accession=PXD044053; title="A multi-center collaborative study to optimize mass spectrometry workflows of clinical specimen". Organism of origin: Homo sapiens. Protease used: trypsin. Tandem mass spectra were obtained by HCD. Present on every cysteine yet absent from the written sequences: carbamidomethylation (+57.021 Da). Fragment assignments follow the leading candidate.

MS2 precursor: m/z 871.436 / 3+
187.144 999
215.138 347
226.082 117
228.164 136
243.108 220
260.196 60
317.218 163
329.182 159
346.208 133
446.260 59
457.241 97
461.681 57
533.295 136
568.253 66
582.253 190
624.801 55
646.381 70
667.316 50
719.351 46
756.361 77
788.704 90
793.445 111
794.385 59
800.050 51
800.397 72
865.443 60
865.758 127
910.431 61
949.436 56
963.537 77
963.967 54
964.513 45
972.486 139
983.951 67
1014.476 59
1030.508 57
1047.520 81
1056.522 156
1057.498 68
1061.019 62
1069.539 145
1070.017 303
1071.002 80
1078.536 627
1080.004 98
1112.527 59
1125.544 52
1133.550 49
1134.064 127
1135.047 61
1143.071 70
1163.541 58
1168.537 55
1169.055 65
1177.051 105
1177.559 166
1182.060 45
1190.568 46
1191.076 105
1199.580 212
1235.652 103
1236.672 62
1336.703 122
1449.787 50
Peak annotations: -
Call: not identified